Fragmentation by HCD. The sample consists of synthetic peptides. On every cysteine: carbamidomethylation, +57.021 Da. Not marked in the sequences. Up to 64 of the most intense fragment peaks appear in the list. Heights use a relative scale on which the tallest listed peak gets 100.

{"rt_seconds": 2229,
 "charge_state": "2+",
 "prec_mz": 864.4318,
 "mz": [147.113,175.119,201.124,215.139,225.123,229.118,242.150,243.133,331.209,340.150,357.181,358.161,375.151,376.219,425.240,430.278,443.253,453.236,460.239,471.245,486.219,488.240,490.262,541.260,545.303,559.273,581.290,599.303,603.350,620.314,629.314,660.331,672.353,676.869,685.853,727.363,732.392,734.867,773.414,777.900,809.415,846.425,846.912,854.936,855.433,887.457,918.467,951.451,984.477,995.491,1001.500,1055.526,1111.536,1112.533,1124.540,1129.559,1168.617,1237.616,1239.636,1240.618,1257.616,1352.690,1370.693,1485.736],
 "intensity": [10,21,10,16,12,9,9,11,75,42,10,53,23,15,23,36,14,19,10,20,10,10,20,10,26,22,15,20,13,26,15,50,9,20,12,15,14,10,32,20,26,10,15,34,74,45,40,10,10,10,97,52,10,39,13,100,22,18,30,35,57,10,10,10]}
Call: ELDLQQNNLDDVGVR
How sure: 99%
Could also be: none
Modified residues: none
Molecular formula: C71H118N22O28
Theoretical neutral mass: 1726.8486 Da
Precursor mass error: +0.3 ppm
Share of listed intensity explained: 62%
Backbone bonds with an ion: 12 of 14
Order not fixed by the main ion series: E1-L2, G13-V14
Ion assignments: y1 175.119; int LD-CO 201.124; a2 215.139; b2-H2O 225.123; int LD 229.118; int LQ 242.150; b2 243.133; y3 331.209; b3-H2O 340.150; b3 358.161; y4 430.278; a4 443.253; b4-H2O 453.236; b4 471.245; y5 545.303; b5-H2O 581.290; b5 599.303; y11^2 629.314; y6 660.331; y12^2 685.853; b6 727.363; y7 773.414; precursor-H2O^2 855.433; y8 887.457; y9-NH3 984.477; y9 1001.500; y10-NH3 1112.533; y10 1129.559; y11 1257.616; y12-H2O 1352.690; y12 1370.693; y13 1485.736